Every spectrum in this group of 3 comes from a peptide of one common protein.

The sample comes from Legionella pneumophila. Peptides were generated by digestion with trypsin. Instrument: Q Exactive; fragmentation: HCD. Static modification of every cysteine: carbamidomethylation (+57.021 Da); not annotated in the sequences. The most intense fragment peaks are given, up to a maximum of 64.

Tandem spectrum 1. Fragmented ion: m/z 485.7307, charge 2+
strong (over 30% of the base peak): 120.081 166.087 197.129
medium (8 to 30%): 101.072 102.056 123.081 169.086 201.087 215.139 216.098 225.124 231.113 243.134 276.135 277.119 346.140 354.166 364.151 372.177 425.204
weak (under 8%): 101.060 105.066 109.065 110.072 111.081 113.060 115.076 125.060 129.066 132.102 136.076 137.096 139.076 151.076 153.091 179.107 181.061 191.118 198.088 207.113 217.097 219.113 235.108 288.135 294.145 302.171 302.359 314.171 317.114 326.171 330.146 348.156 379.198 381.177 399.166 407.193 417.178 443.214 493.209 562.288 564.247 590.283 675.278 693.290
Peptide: ELEAFSQF
Confidence: 0.99
Peaks accounted for: 101.072 is Q immonium; 102.056 is a1; 120.081 is F immonium; 166.087 is y1; 191.118 is internal AF-CO; 198.088 is internal SQ-H2O; 201.087 is internal EA; 207.113 is internal FS-CO; 215.139 is a2; 216.098 is internal SQ; 217.097 is internal FS-H2O; 219.113 is internal AF; 225.124 is b2-H2O; 235.108 is internal FS; 243.134 is b2; 276.135 is y2-H2O; 277.119 is y2-NH3; 294.145 is y2; 314.171 is internal LEA; 330.146 is internal EAF-H2O; 348.156 is internal EAF; 354.166 is b3-H2O; 364.151 is y3-NH3; 372.177 is b3; 381.177 is y3; 425.204 is b4-H2O; 443.214 is b4; 562.288 is a5; 590.283 is b5

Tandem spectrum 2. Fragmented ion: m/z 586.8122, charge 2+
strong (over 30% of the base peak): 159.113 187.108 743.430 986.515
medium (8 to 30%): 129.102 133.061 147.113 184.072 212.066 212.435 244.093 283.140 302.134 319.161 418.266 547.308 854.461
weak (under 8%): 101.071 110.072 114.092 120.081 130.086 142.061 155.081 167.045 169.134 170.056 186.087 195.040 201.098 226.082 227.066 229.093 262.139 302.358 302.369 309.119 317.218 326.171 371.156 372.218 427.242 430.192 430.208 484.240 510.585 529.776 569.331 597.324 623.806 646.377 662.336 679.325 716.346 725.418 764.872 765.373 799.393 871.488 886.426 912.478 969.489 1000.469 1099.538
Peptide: SVDQPVQ(deam)TGLK
Confidence: 0.99
Peaks accounted for: 101.071 is Q immonium; 129.102 is y1-H2O; 130.086 is y1-NH3; 147.113 is y1; 159.113 is a2; 187.108 is b2; 244.093 is internal DQ; 302.134 is b3; 317.218 is y3; 326.171 is internal PVQ(deam); 372.218 is y7²⁺; 418.266 is y4; 427.242 is y8-H2O²⁺; 430.192 is b4; 484.240 is internal PVQ(deam)TG; 547.308 is y5; 597.324 is internal PVQ(deam)TGL; 646.377 is y6; 725.418 is y7-H2O; 743.430 is y7; 854.461 is y8-NH3; 871.488 is y8; 969.489 is y9-NH3; 986.515 is y9

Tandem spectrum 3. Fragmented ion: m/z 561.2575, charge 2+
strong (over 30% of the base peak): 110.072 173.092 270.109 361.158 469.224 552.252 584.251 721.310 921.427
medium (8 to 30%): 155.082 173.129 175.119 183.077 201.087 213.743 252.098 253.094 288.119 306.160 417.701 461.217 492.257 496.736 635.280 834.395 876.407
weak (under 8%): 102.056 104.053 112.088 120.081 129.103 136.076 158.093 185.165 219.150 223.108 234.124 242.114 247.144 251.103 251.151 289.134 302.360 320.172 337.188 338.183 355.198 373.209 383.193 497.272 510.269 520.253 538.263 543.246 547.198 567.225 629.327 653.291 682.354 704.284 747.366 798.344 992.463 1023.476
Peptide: EASLHDYMR
Confidence: 0.99
Peaks accounted for: 102.056 is a1; 104.053 is M immonium; 110.072 is H immonium; 112.088 is R-NH3 immonium; 136.076 is Y immonium; 158.093 is y1-NH3; 173.092 is a2; 175.119 is y1; 183.077 is b2-H2O; 201.087 is b2; 251.151 is internal LH; 253.094 is internal HD; 270.109 is b3-H2O; 288.119 is b3; 289.134 is y2-NH3; 306.160 is y2; 320.172 is internal SLH-H2O; 338.183 is internal SLH; 361.158 is y5²⁺; 383.193 is b4-H2O; 417.701 is y6²⁺; 461.217 is y7²⁺; 469.224 is y3; 496.736 is y8²⁺; 510.269 is a5; 520.253 is b5-H2O; 538.263 is b5; 547.198 is internal HDYM; 552.252 is prec-H2O²⁺; 567.225 is y4-NH3; 584.251 is y4; 635.280 is b6-H2O; 653.291 is b6; 704.284 is y5-NH3; 721.310 is y5; 798.344 is b7-H2O; 834.395 is y6; 921.427 is y7; 992.463 is y8

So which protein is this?
ATP synthase subunit alpha 2 (atpA2, Q5ZR99).

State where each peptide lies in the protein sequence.
SVDQPVQTGLK (145-155), ELEAFSQF (406-413), EASLHDYMR (472-480).

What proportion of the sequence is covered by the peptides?
Sequence coverage is 5% (28 of 517 residues).